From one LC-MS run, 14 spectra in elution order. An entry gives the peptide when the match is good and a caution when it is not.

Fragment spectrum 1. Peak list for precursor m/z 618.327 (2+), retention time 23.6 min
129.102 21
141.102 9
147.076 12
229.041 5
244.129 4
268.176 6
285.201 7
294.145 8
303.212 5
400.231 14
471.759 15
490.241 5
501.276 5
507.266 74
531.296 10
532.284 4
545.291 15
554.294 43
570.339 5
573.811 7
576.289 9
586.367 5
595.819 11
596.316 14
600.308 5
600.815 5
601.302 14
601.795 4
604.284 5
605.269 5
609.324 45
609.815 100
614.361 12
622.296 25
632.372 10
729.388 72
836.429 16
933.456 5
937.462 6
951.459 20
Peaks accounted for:
mz,ion
147.076,y1
268.176,b2-17
285.201,b2
294.145,y2
400.231,b3
471.759,b8(2+)
490.241,y4-17
501.276,b4
507.266,y4
545.291,b9(2+)
586.367,a5
605.269,y5-17
609.324,prec-18(2+)
609.815,prec-17(2+)
614.361,b5
622.296,y5
729.388,b6
836.429,y7
933.456,y8-18
951.459,y8
Putative peptide: KRDTIN[Deamidated]GRFQ
Match probability: 99%
Close rivals: n/a
Matched intensity: 70%
Taxon: Homo sapiens
Order not shown by the fragments: K1-R2, G7-R8

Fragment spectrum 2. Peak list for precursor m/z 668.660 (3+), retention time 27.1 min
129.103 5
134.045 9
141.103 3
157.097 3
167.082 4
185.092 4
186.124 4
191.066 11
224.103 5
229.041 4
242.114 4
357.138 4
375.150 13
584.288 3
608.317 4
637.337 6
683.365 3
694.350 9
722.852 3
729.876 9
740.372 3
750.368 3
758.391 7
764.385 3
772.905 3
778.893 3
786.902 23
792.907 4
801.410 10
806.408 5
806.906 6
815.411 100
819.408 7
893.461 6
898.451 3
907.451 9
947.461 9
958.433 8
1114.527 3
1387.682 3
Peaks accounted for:
mz,ion
129.103,GV-28 internal
134.045,y1
157.097,GV internal
167.082,PS-18 internal
185.092,PS internal
191.066,y2
224.103,GPS-18 internal
242.114,GPS internal
357.138,y4-18
375.150,y4
608.317,b7
637.337,b15(2+)
729.876,b18(2+)
758.391,b19(2+)
786.902,b20(2+)
806.408,b21-18(2+)
806.906,b21-17(2+)
815.411,b21(2+)
819.408,b10
898.451,b23-18(2+)
907.451,b23(2+)
947.461,b12
958.433,y12
1114.527,y14
Putative peptide: K[Carbamidomethyl]GPGPGGPGGAGVARGGAGGGPSGD
Match probability: 25%
Close rivals: [Carbamidomethyl]-KGPGPGGPGGAGVARGGAGGGPSGD - 10%; anything else - 65%
These differ only in where the modification sits.

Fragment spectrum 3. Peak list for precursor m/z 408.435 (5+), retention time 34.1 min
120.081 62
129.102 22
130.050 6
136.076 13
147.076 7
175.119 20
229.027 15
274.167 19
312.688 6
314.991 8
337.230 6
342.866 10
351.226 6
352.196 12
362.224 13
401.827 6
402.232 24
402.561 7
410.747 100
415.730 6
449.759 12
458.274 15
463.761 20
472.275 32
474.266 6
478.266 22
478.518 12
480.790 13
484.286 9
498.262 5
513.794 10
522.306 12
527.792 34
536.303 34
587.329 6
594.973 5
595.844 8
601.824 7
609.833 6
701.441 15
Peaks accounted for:
mz,ion
120.081,imm. F
175.119,y1
274.167,y7(3+)
312.688,y5(2+)
362.224,y6(2+)
402.232,y7-17(2+)
410.747,y7(2+)
415.730,b8(2+)
463.761,b9-17(2+)
472.275,b9(2+)
484.286,y8(2+)
527.792,b10-17(2+)
536.303,b10(2+)
609.833,b11(2+)
Putative peptide: KSRSSRAGLQFPVGRVHR
Match probability: 90%
Close rivals: n/a
Matched intensity: 59%
Termini: one end was not made by the enzyme
Order not shown by the fragments: K1-G8, G14-H17

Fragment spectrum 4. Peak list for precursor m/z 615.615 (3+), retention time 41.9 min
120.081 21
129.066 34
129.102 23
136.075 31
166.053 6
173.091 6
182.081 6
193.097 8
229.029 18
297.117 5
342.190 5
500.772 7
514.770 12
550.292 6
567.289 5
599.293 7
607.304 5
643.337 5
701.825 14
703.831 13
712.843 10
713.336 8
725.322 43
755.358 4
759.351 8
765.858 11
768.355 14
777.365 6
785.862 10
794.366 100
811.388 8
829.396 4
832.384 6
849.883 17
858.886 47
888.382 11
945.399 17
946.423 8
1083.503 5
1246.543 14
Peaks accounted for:
mz,ion
120.081,imm. F
129.066,b2
136.075,imm. Y
182.081,y1
297.117,b4-18
342.190,GQR internal
599.293,b6
701.825,y13(2+)
725.322,y7
765.858,y14(2+)
785.862,y15-17(2+)
794.366,y15(2+)
832.384,b17(2+)
849.883,y16-18(2+)
858.886,y16(2+)
888.382,y8
945.399,y9
1246.543,y12
Putative peptide: GAEGQRPGFGYGGRASDY
Match probability: 99%
Close rivals: n/a
Matched intensity: 68%
Taxon: Homo sapiens
Termini: one end was not made by the enzyme
Order not shown by the fragments: G1-A2, P7-F9, G12-D17

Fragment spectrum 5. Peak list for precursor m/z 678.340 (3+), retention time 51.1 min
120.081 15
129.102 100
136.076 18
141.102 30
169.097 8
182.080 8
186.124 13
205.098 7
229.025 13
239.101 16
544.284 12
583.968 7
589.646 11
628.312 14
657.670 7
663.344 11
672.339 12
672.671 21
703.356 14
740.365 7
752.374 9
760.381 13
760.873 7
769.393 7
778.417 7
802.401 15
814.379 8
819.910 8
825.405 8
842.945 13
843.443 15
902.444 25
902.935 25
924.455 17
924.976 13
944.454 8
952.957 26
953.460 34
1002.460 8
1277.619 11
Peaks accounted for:
mz,ion
120.081,imm. F
136.076,imm. Y
182.080,y1
239.101,y2
544.284,b5
628.312,y5
663.344,y12-17(2+)
672.339,prec-18(3+)
672.671,prec-17(3+)
703.356,b13(2+)
802.401,y14(2+)
814.379,y7
902.444,y16(2+)
944.454,y17-17(2+)
952.957,y17(2+)
953.460,y17(2+) isotope
1002.460,y9
Putative peptide: KTAENFRALSTGEK[Carbamidomethyl]GFGY
Match probability: 35%
Close rivals: anything else - 65%

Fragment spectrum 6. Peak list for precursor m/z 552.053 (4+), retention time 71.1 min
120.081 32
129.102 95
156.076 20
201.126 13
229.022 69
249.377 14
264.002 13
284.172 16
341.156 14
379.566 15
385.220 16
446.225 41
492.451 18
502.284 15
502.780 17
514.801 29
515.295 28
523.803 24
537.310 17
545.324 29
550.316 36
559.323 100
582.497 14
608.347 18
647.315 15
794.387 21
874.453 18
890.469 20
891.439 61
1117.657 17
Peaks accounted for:
mz,ion
120.081,imm. F
129.102,y1-18
284.172,y2
385.220,y3
446.225,y7(2+)
514.801,b9-18(2+)
515.295,b9-17(2+)
523.803,b9(2+)
550.316,b10-18(2+)
559.323,b10(2+)
647.315,y5
794.387,y6
891.439,y7
Putative peptide: KVAFRETITAPVPFDFTHK picked at isotope +1
Match probability: 90%
Close rivals: n/a
Matched intensity: 60%
Taxon: Homo sapiens
Order not shown by the fragments: K1-T9, P11-V12, D15-F16, H18-K19

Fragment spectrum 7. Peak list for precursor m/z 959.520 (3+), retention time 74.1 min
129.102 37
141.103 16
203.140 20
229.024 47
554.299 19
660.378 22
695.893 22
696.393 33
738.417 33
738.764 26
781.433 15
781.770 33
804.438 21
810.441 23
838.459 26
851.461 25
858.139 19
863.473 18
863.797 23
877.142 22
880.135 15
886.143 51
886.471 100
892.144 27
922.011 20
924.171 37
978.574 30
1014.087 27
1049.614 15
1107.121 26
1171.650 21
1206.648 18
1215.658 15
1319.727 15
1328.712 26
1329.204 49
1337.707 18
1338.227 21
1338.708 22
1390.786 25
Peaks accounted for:
mz,ion
203.140,y2
554.299,b9(2+)
660.378,b11(2+)
695.893,b12(2+)
696.393,b12(2+) isotope
978.574,b18(2+)
1014.087,b19(2+)
1049.614,b20(2+)
1107.121,b21(2+)
1171.650,b22(2+)
1206.648,b23-17(2+)
1319.727,b11
1328.712,b26-18(2+)
1329.204,b26-17(2+)
1337.707,b26(2+)
1390.786,b12
Putative peptide: KELSDIAH[Carbamidomethyl]RIVAPGKGILAADESTGSIA
Match probability: 20%
Close rivals: KELSD[Carbamidomethyl]IAHRIVAPGKGILAADESTGSIA - 10%; KE[Carbamidomethyl]LSDIAHRIVAPGKGILAADESTGSIA - 5%; anything else - 65%
These differ only in where the modification sits.

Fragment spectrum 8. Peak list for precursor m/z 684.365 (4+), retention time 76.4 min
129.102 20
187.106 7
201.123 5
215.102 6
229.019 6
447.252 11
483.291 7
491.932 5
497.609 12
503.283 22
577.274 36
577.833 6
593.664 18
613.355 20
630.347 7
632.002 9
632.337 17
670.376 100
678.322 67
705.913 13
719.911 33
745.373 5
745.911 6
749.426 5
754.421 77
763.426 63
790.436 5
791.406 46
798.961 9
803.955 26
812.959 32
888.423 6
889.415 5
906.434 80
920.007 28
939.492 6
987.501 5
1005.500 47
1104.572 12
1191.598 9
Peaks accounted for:
mz,ion
187.106,VS internal
215.102,VD internal
577.274,y4
630.347,b11(2+)
678.322,y5
791.406,y6
888.423,y7-18
906.434,y7
1005.500,y8
1104.572,y9
1191.598,y10
Putative peptide: KLTGM[Carbamidomethyl]AFRVPTANVSVVDLTC[Carbamidomethyl]RLE
Match probability: 20%
Close rivals: [Carbamidomethyl]-KLTGMAFRVPTANVSVVDLTC[Carbamidomethyl]RLE - 10%; GKLTGMAFRVPTANVSVVDLTC[Carbamidomethyl]RLE - 5%; anything else - 65%

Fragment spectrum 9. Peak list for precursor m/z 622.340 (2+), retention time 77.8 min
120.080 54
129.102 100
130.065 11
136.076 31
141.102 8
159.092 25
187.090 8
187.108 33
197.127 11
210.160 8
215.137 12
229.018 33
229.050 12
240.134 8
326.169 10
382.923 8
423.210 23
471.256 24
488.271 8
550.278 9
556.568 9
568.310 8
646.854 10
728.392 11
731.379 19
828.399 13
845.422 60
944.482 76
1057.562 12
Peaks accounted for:
mz,ion
136.076,imm. Y
187.108,y2
423.210,b7(2+)
471.256,b4
568.310,b5
731.379,b6
828.399,b7-17
845.422,b7
944.482,b8
1057.562,b9
Putative peptide: KGLD[Carbamidomethyl]PYNVLAP
Match probability: 60%
Close rivals: [Carbamidomethyl]-KGLDPYNVLAP - 5%; anything else - 35%
These differ only in where the modification sits.

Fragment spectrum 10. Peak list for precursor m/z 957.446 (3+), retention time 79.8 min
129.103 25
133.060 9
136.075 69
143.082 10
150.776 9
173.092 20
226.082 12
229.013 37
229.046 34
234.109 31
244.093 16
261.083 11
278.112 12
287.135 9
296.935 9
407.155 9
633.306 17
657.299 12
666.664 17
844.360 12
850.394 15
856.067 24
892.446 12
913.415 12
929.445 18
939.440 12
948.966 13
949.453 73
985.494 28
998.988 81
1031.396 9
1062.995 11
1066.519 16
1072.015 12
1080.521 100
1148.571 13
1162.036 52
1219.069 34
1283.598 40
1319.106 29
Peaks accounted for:
mz,ion
133.060,y2
136.075,imm. Y
173.092,AT internal
226.082,NE-18 internal
234.109,y3
244.093,NE internal
278.112,YN internal
287.135,y4-18
407.155,YNE internal
657.299,b6
892.446,b16(2+)
949.453,b17(2+)
998.988,b18(2+)
1031.396,b10
1072.015,b19-17(2+)
1080.521,b19(2+)
1162.036,b20(2+)
1219.069,b21(2+)
1283.598,b22(2+)
1319.106,b23(2+)
Putative peptide: PTGTYHGDSDLQLERINVYYNEATGG
Match probability: 90%
Close rivals: n/a
Matched intensity: 65%
Termini: one end was not made by the enzyme
Order not shown by the fragments: P1-H6, G7-D10, L11-I16

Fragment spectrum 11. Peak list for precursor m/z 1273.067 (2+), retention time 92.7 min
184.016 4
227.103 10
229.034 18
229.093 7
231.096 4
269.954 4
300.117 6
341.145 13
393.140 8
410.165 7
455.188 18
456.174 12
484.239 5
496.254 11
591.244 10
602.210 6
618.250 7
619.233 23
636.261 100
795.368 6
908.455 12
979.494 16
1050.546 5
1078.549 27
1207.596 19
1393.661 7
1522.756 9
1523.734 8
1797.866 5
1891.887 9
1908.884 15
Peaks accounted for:
mz,ion
227.103,PE internal
229.093,NN internal
300.117,PSD internal
341.145,PEN internal
393.140,y3-17
410.165,y3
455.188,PENN internal
484.239,PSDIA internal
496.254,b4
618.250,y5-18
619.233,y5-17
636.261,y5
795.368,b7
908.455,b8
979.494,b9
1078.549,b10
1207.596,b11
1393.661,b12
1891.887,b17-17
1908.884,b17
Putative peptide: KGFYPSDIAVEWESNGQPENNY picked at isotope +1
Match probability: 85%
Close rivals: anything else - 15%
Matched intensity: 79%
Order not shown by the fragments: K1-Y4, P5-D7, E13-Q17, P18-E19, N20-Y22

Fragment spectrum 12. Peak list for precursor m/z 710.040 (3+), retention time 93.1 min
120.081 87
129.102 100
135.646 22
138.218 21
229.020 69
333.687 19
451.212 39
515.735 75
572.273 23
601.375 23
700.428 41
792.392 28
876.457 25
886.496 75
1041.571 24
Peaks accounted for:
mz,ion
451.212,b8(2+)
515.735,b9(2+)
572.273,b10(2+)
601.375,y5
700.428,y6
886.496,y8
Putative peptide: KGH[Carbamidomethyl]YTEGAELVDAVLDVVR
Match probability: 25%
Close rivals: KGHYTE[Carbamidomethyl]GAELVDAVLDVVR - 10%; anything else - 65%
These differ only in where the modification sits.

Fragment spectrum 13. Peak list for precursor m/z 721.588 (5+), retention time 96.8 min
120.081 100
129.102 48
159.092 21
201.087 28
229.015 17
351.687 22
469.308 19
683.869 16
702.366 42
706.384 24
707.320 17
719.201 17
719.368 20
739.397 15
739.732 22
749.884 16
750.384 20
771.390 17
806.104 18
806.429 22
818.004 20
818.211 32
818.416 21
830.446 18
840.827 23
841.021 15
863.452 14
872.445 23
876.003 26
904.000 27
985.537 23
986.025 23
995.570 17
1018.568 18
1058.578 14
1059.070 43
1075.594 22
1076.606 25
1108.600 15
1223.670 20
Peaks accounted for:
mz,ion
120.081,imm. F
129.102,y1-18
159.092,imm. W
706.384,y17(3+)
739.397,y18(3+)
739.732,y18(3+) isotope
806.104,y20(3+)
872.445,b8
904.000,y15(2+)
985.537,y16(2+)
1059.070,y17(2+)
1108.600,y18(2+)
Putative peptide: KGKELDSNPFASLVFYWEPLNRQVRVEGPVK picked at isotope +1
Match probability: 60%
Close rivals: anything else - 40%

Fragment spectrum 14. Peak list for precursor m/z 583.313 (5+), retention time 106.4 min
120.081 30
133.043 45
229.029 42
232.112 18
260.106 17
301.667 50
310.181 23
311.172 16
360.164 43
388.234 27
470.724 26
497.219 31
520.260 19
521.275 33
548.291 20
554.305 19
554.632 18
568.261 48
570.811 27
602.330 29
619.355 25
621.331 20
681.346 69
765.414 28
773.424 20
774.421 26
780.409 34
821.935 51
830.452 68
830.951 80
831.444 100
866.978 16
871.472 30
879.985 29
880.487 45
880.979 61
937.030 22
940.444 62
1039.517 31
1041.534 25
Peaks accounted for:
mz,ion
120.081,imm. F
133.043,imm. C(cam)
232.112,VC[Carbamidomethyl]-28 internal
260.106,VC[Carbamidomethyl] internal
311.172,b5(2+)
360.164,y3
470.724,y8(2+)
497.219,y4
520.260,y9(2+)
554.632,b14(3+)
568.261,y5
602.330,y16(3+)
621.331,b5
681.346,y6
765.414,b13-18(2+)
774.421,b13(2+)
780.409,y7
831.444,b14(2+)
880.979,b15(2+)
940.444,y8
1039.517,y9
Putative peptide: [Formyl]-KLHVDPENFRLLGNVLVC[Carbamidomethyl]VLAHHFG
Match probability: 70%
Close rivals: anything else - 30%

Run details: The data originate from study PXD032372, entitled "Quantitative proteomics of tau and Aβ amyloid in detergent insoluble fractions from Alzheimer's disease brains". This one is from Homo sapiens. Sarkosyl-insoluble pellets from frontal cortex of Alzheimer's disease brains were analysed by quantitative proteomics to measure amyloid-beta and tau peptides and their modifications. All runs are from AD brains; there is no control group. Sample details: material: frontal cortex; clinical group: Alzheimer's disease. Proteolysis: Lys-N. The fragmentation method was HCD, and the measurements were made on Orbitrap Eclipse.